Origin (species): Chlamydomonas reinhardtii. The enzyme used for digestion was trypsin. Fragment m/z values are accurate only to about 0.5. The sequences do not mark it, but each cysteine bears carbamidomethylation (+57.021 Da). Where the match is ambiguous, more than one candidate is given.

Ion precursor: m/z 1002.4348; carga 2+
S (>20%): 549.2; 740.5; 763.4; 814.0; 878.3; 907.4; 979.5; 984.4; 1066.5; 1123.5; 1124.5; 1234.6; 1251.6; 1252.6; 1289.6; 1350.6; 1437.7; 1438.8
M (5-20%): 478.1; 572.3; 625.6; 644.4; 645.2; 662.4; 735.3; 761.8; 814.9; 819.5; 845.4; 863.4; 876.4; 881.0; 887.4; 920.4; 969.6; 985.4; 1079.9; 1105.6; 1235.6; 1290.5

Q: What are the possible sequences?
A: {"ACDGYSVQGSTDTLATSDR": 0.99}

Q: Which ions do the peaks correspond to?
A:
478.1  y(4)
662.4  y(6) +LA
763.4  y(7) +T
878.3  y(8) +D
979.5  y(9) +T
1066.5  y(10) +S
1123.5  y(11) +G
1251.6  y(12) +Q
1350.6  y(13) +V
1437.7  y(14) +S
887.4  y(17)²⁺ +DGY
644.4  y(6)-H2O
645.2  y(6)-NH3
1105.6  y(11)-H2O
735.3  b(7)-H2O
863.4  b(8)-H2O
920.4  b(9)-H2O
549.2  y(5) or b(5)-H2O
1124.5  y(11) M+1
1252.6  y(12) M+1
1438.8  y(14) M+1

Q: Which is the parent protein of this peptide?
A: Pherophorin domain-containing protein (CHLRE_14g612633v5, A0A2K3CXE4), residues 9027 to 9045.

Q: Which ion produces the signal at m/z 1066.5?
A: The peak at m/z 1066.5 belongs to y(10), i.e. the last 10 residues (STDTLATSDR), charge 1+.